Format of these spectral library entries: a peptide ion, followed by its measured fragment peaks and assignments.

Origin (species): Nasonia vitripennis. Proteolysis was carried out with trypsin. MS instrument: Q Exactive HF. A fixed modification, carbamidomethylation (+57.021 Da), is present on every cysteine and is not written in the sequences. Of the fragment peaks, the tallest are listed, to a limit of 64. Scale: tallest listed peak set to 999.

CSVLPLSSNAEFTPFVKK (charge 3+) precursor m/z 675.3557
147.113 <173> (y1)
157.061 <131>
171.113 <108>
173.129 <192> (internal LS-CO)
175.119 <213>
183.149 <335> (internal LP-CO)
185.165 <120>
187.144 <108>
200.139 <221>
201.123 <194> (internal LS)
211.143 <247> (internal LP)
215.140 <137>
220.074 <271> (a2)
228.133 <266>
230.059 <161> (b2-H2O)
233.164 <158>
245.129 <139> (internal PF)
248.070 <303> (b2)
275.206 <244> (y2)
298.176 <147> (internal PLS)
329.126 <848> (b3-H2O)
344.196 <109> (internal PFV)
347.137 <862> (b3)
432.224 <111> (a4)
458.220 <153>
460.222 <250> (b4)
514.269 <119>
557.274 <132> (b5)
618.397 <445> (y5)
643.322 <117>
656.335 <999>
662.310 <139>
699.332 <116>
712.875 <191>
719.448 <200> (y6)
733.331 <350>
769.899 <346>
774.411 <162> (y14-NH3++)
782.921 <973> (y14++)
790.407 <167>
798.347 <171>
826.442 <314>
839.462 <243> (y15++)
846.420 <115>
849.481 <173> (y7-NH3)
853.443 <108>
854.438 <140>
866.513 <363> (y7)
903.492 <109>
915.441 <226>
922.467 <131>
933.447 <157>
967.437 <112>
995.556 <390> (y8)
1046.532 <187>
1064.534 <119>
1066.594 <246> (y9)
1067.577 <145>
1089.583 <141>
1180.626 <127> (y10)
1267.669 <136> (y11)
1311.666 <344>
1312.653 <228>
1354.701 <250> (y12)
Reliability: 0.99

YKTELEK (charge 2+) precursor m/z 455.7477
70.066 <72>
72.081 <105>
74.061 <53> (Imm-T)
84.045 <43> (Imm-E-H2O)
84.081 <277> (Imm-K-NH3)
86.097 <129> (Imm-L/I)
87.056 <16>
101.071 <13>
102.055 <73> (Imm-E)
110.071 <126>
112.086 <12>
115.087 <36>
120.081 <86>
129.102 <999> (y1-H2O)
130.086 <139> (y1-NH3)
136.076 <636> (Imm-Y)
136.088 <18>
143.081 <29>
147.076 <31>
147.100 <14>
147.113 <214> (y1)
157.133 <14>
173.128 <30>
175.119 <49>
183.113 <30>
186.124 <14>
201.124 <57>
207.112 <32>
216.040 <13>
226.120 <17>
231.097 <50> (internal TE)
235.144 <69>
237.134 <48>
240.134 <31>
247.144 <31>
248.162 <53>
258.145 <53> (y2-H2O)
263.139 <13>
275.138 <31> (b2-NH3)
276.154 <39> (y2)
292.165 <79> (b2)
301.156 <11>
344.183 <36> (internal TEL)
365.704 <34> (y6-NH3++)
374.216 <60> (y6++)
381.721 <14>
389.240 <84> (y3)
393.213 <11> (b3)
433.726 <36>
446.743 <81> (precursor-H2O++)
449.194 <32>
473.226 <29> (internal TELE)
518.277 <36> (y4)
520.231 <42>
523.763 <28>
542.272 <14>
551.284 <41>
577.319 <30>
599.300 <11>
601.317 <31> (y5-H2O)
619.329 <344> (y5)
683.294 <45>
747.424 <36> (y6)
748.413 <15>
Reliability: 0.99